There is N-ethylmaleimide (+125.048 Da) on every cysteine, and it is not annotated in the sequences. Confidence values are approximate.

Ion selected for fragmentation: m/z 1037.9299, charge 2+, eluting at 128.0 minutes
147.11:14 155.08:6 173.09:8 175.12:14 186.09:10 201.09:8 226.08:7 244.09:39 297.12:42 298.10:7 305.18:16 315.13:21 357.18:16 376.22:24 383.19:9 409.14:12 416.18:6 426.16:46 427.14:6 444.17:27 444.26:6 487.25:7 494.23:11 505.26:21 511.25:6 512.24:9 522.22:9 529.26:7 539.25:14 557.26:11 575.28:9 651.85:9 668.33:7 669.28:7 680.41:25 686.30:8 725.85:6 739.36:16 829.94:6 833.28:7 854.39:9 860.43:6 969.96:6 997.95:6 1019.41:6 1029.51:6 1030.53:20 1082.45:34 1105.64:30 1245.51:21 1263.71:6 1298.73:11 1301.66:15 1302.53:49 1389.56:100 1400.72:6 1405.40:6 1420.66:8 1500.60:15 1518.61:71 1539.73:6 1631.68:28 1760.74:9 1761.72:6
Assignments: 147.11 [y1], 173.09 [a2], 186.09 [internal-AN], 201.09 [b2], 226.08 [internal-NE-H2O], 244.09 [internal-NE], 297.12 [b3-H2O], 298.10 [b3-NH3], 305.18 [y3], 315.13 [b3], 357.18 [internal-NEL], 376.22 [y4], 416.18 [a4], 426.16 [b4-H2O], 427.14 [b4-NH3], 444.17 [b4], 487.25 [y5-H2O], 505.26 [y5], 529.26 [a5], 539.25 [b5-H2O], 557.26 [b5], 668.33 [y6], 669.28 [b6-NH3], 686.30 [b6], 739.36 [y7], 854.39 [y8], 1082.45 [y9], 1245.51 [y10], 1302.53 [y11], 1389.56 [y12], 1500.60 [y13-H2O], 1518.61 [y13], 1631.68 [y14], 1760.74 [y15]
Plausible peptides:
1) EANELESGYCDAYEAGTK, 0.99
Modifications: only the fixed ones
Matched intensity: 72%
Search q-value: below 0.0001
Precursor neutral mass: 2073.845 Da
Order taken from the database: E1-A2, G16-T17

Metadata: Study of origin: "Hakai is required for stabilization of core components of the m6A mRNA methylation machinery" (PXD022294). The sample analysed here came from Drosophila melanogaster. The sample: strain: S2R+; material: cells; genotype: control knockdown (lacZ dsRNA). Proteolysis: trypsin. These are HCD spectra acquired on Q Exactive Plus.